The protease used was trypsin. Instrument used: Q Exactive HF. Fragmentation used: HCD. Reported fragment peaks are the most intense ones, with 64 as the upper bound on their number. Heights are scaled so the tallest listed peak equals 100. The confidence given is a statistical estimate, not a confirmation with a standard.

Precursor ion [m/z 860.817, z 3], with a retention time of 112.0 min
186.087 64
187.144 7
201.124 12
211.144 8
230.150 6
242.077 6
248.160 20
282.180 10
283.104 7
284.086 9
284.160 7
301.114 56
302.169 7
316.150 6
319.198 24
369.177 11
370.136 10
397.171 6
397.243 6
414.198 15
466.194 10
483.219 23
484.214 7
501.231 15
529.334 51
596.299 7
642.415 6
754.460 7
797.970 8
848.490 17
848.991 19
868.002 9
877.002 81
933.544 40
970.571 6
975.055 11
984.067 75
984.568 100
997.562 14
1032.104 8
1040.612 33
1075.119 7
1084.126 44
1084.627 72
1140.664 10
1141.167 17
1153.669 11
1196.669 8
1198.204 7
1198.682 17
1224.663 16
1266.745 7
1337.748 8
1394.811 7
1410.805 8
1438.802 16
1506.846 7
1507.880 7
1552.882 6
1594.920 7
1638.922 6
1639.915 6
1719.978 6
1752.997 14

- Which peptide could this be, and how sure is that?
  1. NADLSITLGTSLQIRPSGNLPLATK (confidence 99%)

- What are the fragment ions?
  984.568,y19^2+ iso1
877.002,y17^2+
984.067,y19^2+
1084.627,y21^2+ iso1
186.087,b2
301.114,b3
529.334,y5
1084.126,y21^2+
933.544,y18^2+
1040.612,y20^2+
319.198,y3
483.219,b5-H2O
248.160,y2
848.991,y16^2+ iso1
848.490,y16^2+
1141.167,y22^2+ iso1
501.231,b5
414.198,b4
997.562,y10
1752.997,y17
201.124,internal LS
975.055,y19-H2O^2+
1153.669,y11
282.180,internal PLA
1140.664,y22^2+
284.086,b3-NH3
868.002,y17-H2O^2+
797.970,y15^2+
211.144,internal LP
1032.104,y20-NH3^2+
283.104,b3-H2O
1266.745,y12
302.169,y3-NH3
1394.811,y13
596.299,b6-H2O
1075.119,y21-H2O^2+
1594.920,y15
397.171,b4-NH3
230.150,y2-H2O
316.150,internal DLS
642.415,y6

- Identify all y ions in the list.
  y2, y3, y5, y6, y10, y11, y12, y13, y15, y16, y17, y18, y19, y20, y21 and y22.

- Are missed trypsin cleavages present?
  There are none.